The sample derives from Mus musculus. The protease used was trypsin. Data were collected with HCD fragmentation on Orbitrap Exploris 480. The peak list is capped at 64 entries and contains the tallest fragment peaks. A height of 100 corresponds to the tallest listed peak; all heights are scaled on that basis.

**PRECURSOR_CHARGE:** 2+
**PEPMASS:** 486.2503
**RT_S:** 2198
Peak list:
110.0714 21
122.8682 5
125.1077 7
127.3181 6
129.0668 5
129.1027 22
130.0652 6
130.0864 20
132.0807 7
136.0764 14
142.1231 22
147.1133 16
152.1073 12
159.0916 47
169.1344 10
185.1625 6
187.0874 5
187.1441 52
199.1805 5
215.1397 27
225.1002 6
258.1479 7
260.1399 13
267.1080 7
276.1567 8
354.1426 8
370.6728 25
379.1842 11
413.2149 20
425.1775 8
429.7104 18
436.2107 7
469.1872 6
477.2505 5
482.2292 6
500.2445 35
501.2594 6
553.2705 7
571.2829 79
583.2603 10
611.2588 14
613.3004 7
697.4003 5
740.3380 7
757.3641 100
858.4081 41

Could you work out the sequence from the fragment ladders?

The precursor is at m/z 486.2503, its charge is 2+, and its neutral mass is 970.486 Da.

In the y series, reading runs from the C-terminus and begins at water plus a proton (19.018):
y1 147.1133: +128.0955 = K
y2 276.1567: +129.0434 = E
y3 413.2149: +137.0582 = H
y4 500.2445: +87.0296 = S
y5 571.2829: +71.0384 = A
y6 757.3641: +186.0812 = W
Delta mass, final y ion to intact peptide (MH+): 214.13 = a mass that would fit L/I + T

Putting the steps together: (214.13 Da)WASHEK. This is not a full sequence.

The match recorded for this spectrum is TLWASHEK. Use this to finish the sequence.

- TL: calculated 214.132, observed 214.13
The peptide's calculated mass is 970.487 Da.

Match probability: 95%
Identified fragments: 110.0714 (Imm-H), 129.1027 (y1-H2O+), 130.0864 (y1-NH3+), 147.1133 (y1+), 159.0916 (Imm-W), 187.1441 (a2+), 215.1397 (b2+), 225.1002 (int. SH), 258.1479 (y2-H2O+), 267.1080 (int. HE), 276.1567 (y2+), 354.1426 (int. SHE), 370.6728 (y6-NH3++), 379.1842 (y6++), 413.2149 (y3+), 425.1775 (int. ASHE), 477.2505 (precursor-H2O++), 482.2292 (y4-H2O+), 500.2445 (y4+), 553.2705 (y5-H2O+), 571.2829 (y5+), 740.3380 (y6-NH3+), 757.3641 (y6+)